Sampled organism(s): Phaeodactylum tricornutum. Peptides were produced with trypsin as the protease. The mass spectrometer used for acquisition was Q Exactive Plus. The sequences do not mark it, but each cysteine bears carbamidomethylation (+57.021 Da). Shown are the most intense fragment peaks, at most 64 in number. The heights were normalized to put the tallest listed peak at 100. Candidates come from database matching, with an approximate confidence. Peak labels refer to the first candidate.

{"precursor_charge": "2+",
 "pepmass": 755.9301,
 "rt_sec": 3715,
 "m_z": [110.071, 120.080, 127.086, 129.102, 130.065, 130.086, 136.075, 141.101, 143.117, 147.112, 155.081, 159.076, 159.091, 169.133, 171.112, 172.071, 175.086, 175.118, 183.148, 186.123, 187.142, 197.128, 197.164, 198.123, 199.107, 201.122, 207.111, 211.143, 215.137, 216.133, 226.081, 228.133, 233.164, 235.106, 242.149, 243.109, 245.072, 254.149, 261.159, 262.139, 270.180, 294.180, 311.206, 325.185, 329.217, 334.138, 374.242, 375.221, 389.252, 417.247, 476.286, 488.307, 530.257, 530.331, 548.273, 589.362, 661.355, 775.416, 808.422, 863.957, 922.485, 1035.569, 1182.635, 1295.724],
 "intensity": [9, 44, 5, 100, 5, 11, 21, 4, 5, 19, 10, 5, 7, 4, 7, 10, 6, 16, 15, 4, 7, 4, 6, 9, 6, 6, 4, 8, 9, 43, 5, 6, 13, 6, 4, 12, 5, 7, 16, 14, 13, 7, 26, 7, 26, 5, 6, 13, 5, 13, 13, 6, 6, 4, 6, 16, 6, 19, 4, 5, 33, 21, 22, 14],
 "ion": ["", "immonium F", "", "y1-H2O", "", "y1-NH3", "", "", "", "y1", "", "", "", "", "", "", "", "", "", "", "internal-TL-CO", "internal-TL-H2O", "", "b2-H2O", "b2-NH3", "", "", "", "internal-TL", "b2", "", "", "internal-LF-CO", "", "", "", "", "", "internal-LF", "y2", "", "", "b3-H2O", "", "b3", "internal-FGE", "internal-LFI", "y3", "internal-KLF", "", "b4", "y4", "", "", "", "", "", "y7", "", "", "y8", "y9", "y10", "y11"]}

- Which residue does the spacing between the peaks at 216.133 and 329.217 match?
  With a residue mass of 113.084, leucine or isoleucine (L/I) matches the gap of 113.084.

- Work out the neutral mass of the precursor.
  1509.846 Da, where the mass equals 2 times (m/z − 1.00728).

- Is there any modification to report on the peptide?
  No, there is none to report.

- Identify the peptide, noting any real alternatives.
  SKLFIFGETLLDK (0.99)

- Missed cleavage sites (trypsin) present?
  1, C-terminal to K2.

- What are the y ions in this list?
  y1, y2, y3, y4, y7, y8, y9, y10 and y11.